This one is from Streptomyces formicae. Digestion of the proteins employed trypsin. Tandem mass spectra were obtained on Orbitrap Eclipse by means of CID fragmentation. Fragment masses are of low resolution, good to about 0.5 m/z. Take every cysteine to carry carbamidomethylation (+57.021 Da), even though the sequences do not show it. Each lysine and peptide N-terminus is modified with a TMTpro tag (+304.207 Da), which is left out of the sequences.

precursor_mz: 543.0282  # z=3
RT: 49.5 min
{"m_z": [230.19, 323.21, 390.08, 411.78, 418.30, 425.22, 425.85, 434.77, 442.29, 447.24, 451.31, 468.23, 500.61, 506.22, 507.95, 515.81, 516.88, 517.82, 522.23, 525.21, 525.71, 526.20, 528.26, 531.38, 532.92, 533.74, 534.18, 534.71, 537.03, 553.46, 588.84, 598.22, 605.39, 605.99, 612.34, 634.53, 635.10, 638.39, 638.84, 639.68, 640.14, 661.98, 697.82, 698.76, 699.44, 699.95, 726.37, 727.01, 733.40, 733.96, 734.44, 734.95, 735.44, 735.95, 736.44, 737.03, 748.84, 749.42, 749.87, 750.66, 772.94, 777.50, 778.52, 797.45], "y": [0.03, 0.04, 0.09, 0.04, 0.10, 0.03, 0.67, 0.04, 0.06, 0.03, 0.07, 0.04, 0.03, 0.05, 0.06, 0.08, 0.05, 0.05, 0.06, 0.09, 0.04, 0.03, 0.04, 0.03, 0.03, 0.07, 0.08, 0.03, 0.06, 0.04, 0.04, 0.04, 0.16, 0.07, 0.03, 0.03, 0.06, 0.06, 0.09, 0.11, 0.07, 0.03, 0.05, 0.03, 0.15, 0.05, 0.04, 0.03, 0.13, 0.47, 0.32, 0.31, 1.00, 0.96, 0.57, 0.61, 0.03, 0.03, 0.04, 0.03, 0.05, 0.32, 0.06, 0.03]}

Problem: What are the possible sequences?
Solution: LKPSAAK
P(correct): 95%

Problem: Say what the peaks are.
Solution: 425.85 b2++ | 777.50 y5 | 605.39 y6++ | 418.30 b1 | 451.31 y1 | 778.52 y5 isotope

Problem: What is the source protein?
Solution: Large ribosomal subunit protein uL1 (rplA, A0A291QDL4), residues 198 to 204.